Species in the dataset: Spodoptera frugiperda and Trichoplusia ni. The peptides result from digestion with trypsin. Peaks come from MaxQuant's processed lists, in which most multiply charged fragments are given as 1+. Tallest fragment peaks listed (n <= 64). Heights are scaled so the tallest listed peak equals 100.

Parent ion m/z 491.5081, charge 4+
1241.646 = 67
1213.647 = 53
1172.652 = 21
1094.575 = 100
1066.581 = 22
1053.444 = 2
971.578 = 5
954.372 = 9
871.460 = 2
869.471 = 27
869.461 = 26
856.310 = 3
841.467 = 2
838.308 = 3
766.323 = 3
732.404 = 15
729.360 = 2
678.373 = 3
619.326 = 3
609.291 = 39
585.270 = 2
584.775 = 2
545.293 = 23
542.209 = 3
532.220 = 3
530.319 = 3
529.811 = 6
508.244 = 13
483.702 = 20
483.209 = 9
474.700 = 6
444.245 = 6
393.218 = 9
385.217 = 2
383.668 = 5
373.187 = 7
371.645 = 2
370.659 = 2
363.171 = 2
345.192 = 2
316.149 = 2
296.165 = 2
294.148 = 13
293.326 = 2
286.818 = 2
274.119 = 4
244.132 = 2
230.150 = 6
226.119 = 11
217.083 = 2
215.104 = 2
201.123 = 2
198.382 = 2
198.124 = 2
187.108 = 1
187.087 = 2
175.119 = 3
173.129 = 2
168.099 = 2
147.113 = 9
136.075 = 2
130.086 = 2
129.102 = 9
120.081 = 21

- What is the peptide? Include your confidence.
    IRDAYIHPQFITDVM(+15.99)K, probability 0.99

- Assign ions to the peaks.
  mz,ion
1094.575,b9+
1241.646,b10+
1213.647,a10+
609.291,y5+
869.461,b7+
545.293,y5-CH4SO+
1066.581,a9+
120.081,imm(F)
732.404,b6+
294.148,y2+
508.244,y4+
226.119,internal PQ
393.218,y3+
129.102,y1-H2O+
147.113,y1+
373.187,internal PQF
230.150,y2-CH4SO+
444.245,y4-CH4SO+
619.326,b5+
316.149,internal TDV
217.083,internal TD
198.124,internal PQ-CO
130.086,y1-NH3+
841.467,a7+
385.217,b3+
215.104,internal DV
136.075,imm(Y)
187.108,internal DV-CO

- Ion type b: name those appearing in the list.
  b3, b5, b6, b7, b9 and b10.